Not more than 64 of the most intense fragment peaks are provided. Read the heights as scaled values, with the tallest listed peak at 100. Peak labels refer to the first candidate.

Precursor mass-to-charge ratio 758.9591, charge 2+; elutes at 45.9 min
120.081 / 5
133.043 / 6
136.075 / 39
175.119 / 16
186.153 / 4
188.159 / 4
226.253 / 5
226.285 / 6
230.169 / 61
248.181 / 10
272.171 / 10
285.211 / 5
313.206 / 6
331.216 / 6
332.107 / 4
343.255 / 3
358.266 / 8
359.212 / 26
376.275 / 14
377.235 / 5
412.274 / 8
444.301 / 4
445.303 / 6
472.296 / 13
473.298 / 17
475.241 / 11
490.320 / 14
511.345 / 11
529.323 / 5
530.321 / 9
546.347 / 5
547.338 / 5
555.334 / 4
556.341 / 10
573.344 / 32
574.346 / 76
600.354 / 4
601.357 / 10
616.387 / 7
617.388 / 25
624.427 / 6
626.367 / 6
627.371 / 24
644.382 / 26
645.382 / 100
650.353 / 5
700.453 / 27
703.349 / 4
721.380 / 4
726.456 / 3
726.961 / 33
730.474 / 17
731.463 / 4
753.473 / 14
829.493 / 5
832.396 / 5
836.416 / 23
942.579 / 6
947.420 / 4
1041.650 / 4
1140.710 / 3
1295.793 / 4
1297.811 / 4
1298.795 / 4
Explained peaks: y1 at 376.28; y2 at 490.32; y4 at 700.45; y5 at 829.49; y6 at 942.58; y7 at 1041.65; y8 at 1140.71; y1-H2O at 358.27; y2-NH3 at 473.30; b2-CH4SO at 412.27; b3-CH4SO at 511.35; b4-CH4SO at 624.43; b5-CH4SO at 753.47; a3 at 547.34; precursor-CH4SO++ at 726.96; cleaved tag at 230.17
Rank 1: [TMT6plex]-M[Oxidation]VVLEPLNK[TMT6plex]
How sure: highly likely, 90%
Could also be: -
PTMs: a TMT 6/10/11-plex tag on the N-terminus, oxidation on M1 and a TMT 6/10/11-plex tag on K9; Elemental formula: C63[13C]8H123N13[15N]2O18S; Explained intensity: 28%; Backbone bonds with an ion: 7 of 8; Source protein: Transient receptor potential cation channel subfamily V member 2 (TRPV2, Q9Y5S1); Taxon: Homo sapiens; Measured neutral mass: 1515.904 Da; Order not fixed by the main ion series: P6-L7

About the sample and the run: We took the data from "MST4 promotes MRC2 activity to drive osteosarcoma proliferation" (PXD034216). This one is from Homo sapiens. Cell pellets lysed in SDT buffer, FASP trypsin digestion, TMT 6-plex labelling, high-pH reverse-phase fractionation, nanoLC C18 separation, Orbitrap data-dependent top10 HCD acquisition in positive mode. The sample was digested using trypsin. Instrument used: Orbitrap Fusion. Fragmentation used: HCD.